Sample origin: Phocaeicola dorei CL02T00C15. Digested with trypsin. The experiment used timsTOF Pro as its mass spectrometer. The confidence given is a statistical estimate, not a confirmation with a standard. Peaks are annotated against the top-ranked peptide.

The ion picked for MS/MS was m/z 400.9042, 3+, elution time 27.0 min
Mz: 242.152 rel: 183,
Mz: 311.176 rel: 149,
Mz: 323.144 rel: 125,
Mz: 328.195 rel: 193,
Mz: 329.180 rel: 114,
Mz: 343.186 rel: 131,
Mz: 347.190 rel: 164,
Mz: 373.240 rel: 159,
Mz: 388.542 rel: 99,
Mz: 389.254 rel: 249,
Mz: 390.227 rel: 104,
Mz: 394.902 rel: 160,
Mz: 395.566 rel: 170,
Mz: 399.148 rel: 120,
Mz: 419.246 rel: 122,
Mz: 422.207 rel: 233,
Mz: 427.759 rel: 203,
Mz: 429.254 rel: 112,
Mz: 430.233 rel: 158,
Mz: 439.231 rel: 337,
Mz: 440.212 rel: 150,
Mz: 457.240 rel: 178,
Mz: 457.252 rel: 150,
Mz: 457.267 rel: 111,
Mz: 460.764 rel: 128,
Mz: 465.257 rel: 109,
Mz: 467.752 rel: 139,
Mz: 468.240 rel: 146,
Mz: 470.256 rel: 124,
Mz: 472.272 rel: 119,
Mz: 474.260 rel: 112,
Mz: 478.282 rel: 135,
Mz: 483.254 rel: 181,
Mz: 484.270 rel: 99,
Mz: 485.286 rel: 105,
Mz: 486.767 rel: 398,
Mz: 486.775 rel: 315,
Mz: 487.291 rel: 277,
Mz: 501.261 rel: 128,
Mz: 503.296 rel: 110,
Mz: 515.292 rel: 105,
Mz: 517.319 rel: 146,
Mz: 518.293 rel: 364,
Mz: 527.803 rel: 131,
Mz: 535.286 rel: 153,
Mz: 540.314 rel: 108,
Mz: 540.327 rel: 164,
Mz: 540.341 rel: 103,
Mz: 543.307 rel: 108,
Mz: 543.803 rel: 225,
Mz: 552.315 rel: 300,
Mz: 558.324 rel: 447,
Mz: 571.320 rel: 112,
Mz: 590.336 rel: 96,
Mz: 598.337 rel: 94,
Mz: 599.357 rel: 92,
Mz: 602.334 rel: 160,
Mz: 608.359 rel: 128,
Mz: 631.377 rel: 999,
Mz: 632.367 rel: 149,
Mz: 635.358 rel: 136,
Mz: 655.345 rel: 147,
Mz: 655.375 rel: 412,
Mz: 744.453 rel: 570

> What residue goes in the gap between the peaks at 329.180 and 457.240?
The residue matching the gap of 128.060 is glutamine (Q), residue mass 128.059.

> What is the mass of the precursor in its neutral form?
With 1.00728 as the proton mass, (m/z − 1.00728) × 3 = 1199.691 Da.

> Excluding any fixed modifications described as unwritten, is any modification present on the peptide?
No, none to report.

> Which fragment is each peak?
389.254 -> y3, 518.293 -> y4, 631.377 -> y5, 744.453 -> y6, 487.291 -> y8^2, 329.180 -> b3, 457.240 -> b4, 527.803 -> b9^2, 501.261 -> y4-17, 427.759 -> y7-18^2, 478.282 -> y8-18^2, 311.176 -> b3-18, 439.231 -> b4-18, 440.212 -> b4-17, 552.315 -> b5-18, 394.902 -> precursor-18^3

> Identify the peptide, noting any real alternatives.
1) QVTQLLENKK (99%)

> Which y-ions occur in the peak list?
y3, y4, y5, y6 and y8.

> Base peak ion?
Ion y5 is the peak at m/z 631.377: the last 5 residues (LENKK), charge 1+.

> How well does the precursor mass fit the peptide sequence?
Taking 400.9031 as the calculated m/z, the error equals +2.8 ppm.

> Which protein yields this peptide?
adenosylhomocysteine nucleosidase (DWW04_09715, A0A0K2HGX9), residues 15 to 24.